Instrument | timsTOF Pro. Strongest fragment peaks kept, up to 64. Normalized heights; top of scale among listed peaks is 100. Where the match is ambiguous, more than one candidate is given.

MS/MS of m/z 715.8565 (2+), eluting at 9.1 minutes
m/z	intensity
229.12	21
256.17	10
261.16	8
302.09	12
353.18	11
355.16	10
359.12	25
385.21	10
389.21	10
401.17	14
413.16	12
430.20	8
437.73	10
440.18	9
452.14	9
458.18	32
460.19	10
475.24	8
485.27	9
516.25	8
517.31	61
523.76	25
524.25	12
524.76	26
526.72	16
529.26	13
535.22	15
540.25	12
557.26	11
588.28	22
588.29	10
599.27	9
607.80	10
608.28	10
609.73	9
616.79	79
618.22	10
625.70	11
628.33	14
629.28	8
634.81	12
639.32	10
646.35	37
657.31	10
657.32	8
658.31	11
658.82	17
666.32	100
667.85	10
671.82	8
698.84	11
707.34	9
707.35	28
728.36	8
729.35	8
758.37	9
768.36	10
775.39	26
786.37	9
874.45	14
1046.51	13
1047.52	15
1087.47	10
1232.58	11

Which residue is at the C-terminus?
It is lysine (K).

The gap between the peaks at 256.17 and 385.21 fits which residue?
The two peaks differ by 129.04; this matches glutamate (E), residue mass 129.04.

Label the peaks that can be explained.
y(2) at 261.16, y(3) at 389.21, y(4) at 517.31, y(5) at 646.35, y(6) at 775.39, y(7) at 874.45, y(7)(2+) at 437.73, y(9) at 1046.51, y(9)(2+) at 523.76, y(10)(2+) at 588.28, y(11) at 1232.58, y(11)(2+) at 616.79, y(12)(2+) at 666.32, b(3) at 256.17, b(4) at 385.21, b(6) at 557.26, y(5)-18 at 628.33, y(6)-17 at 758.37, y(11)-17(2+) at 608.28, y(12)-18(2+) at 657.32, a(6) at 529.26, precursor-17(2+) at 707.35, internal-VE at 229.12, internal-GEGD at 359.12, y(9) 13C at 1047.52

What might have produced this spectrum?
VVGEGDVEEKQNK [very high, 99%]